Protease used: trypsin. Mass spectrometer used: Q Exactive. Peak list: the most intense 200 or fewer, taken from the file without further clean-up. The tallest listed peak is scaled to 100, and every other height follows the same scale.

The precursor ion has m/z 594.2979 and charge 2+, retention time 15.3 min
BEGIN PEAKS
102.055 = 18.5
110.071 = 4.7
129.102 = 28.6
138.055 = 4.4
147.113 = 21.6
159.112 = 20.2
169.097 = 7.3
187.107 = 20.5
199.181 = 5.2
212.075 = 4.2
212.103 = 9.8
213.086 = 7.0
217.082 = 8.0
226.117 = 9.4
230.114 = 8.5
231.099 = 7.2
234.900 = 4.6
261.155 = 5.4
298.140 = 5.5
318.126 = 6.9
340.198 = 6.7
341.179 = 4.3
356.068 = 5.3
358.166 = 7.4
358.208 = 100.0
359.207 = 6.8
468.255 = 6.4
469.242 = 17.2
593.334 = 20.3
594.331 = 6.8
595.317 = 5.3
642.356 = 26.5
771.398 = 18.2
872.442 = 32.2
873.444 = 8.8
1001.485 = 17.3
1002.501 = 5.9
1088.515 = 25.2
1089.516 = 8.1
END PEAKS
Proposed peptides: {"VSETEGVQPNK": 0.99}
Monoisotopic mass: 1186.5830 Da
Error: -1.5 ppm
Explained intensity: 83%
Cleavages seen: 8 of 10
Precursor neutral mass: 1186.581 Da
Order not fixed by the main ion series: G6-Q8
Peak assignments: y3 358.208, y8 872.442, y1-H2O 129.102, y6 642.356, y10 1088.515, y1 147.113, b2 187.107, a2 159.112, immonium E 102.055, y7 771.398, y9 1001.485, y4-NH3 469.242, internal PN 212.103, internal QP 226.117, y8 isotope 873.444, y10 isotope 1089.516, internal SE 217.082, b2-H2O 169.097, internal ET 231.099, internal ET-H2O 213.086, internal SET 318.126, y3-H2O 340.198, y4-H2O 468.255, b3-H2O 298.140, y2 261.155, y3-NH3 341.179